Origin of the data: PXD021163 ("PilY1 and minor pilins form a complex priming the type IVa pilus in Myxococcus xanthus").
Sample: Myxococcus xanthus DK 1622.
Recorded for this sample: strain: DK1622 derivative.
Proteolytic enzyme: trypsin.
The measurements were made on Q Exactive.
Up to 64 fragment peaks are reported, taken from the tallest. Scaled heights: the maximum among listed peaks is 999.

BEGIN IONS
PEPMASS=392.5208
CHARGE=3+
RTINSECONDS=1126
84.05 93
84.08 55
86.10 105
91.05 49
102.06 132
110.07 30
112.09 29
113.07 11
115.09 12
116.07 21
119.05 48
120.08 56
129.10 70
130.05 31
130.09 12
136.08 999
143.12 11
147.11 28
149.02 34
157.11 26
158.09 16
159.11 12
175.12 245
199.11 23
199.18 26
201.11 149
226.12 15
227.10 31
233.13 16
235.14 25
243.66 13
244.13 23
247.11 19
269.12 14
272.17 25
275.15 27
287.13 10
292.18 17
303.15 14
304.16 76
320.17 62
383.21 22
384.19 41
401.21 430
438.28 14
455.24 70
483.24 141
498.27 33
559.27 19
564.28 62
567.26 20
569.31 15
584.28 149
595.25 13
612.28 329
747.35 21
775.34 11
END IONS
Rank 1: RYYEYPER
Confidence in the match: firm, 99%
Modifications: none
Chemical formula: C54H74N14O16
Theoretical neutral mass: 1174.5407 Da
Share of listed intensity explained: 78%
Source protein: Cytochrome c oxidase subunit 1 (ctaD, Q1CZF1)
Residues: 464-471
Measured neutral mass: 1174.541 Da
Order taken from the database: R1-Y2
Matched peaks:
m/z 84.05: imm E-H2O
m/z 102.06: imm E
m/z 112.09: imm R-NH3
m/z 136.08: imm Y
m/z 157.11: y1-H2O
m/z 158.09: y1-NH3
m/z 175.12: y1
m/z 199.11: internal PE-CO
m/z 201.11: y3++
m/z 227.10: internal PE
m/z 287.13: y2-NH3
m/z 292.18: a2
m/z 303.15: b2-NH3
m/z 304.16: y2
m/z 320.17: b2
m/z 383.21: y3-H2O
m/z 384.19: y3-NH3
m/z 401.21: y3
m/z 455.24: a3
m/z 483.24: b3
m/z 564.28: y4
m/z 584.28: a4
m/z 595.25: b4-NH3
m/z 612.28: b4
m/z 747.35: a5
m/z 775.34: b5